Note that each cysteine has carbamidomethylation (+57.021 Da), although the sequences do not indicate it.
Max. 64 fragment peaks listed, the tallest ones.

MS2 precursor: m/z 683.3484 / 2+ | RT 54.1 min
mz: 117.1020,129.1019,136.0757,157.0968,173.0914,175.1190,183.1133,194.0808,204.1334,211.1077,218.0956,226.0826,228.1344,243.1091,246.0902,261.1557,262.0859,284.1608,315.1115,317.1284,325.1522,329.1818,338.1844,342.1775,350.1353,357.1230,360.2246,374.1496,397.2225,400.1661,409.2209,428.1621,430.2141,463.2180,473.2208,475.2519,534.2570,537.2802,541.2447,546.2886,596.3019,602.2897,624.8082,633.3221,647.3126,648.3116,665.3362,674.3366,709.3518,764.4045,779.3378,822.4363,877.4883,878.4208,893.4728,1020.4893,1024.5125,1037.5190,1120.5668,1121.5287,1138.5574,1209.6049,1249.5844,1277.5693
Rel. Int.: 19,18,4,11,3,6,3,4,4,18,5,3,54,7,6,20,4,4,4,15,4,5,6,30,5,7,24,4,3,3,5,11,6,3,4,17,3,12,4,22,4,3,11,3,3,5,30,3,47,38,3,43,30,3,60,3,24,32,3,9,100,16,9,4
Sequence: GVATCLVQQAYR
Conf.: very high
Chemical formula: C58H96N18O18S | Error: -3.5 ppm | Explained intensity: 44% | Bond coverage: 10 of 11 | Protein's organism: Toxoplasma gondii | Measured neutral mass: 1364.682 Da
Assignments: 1138.5574 y9, 228.1344 b3, 764.4045 y6, 1037.5190 y8, 877.4883 y7, 665.3362 y5, 129.1019 a2, 1209.6049 y10, 537.2802 y4, 157.0968 b2, 338.1844 y2, 175.1190 y1, 409.2209 y3, 329.1818 b4, 648.3116 y5-NH3, 262.0859 internal TC, 596.3019 y10-H2O(2+), 136.0757 imm. Y, 173.0914 internal AT, 1020.4893 y8-NH3

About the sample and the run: Sampled organism(s): Toxoplasma gondii ME49. Recorded for this sample: strain: ME49; extract: in-gel tryptic digest. Digest: trypsin. Instrument for these spectra: Orbitrap Eclipse.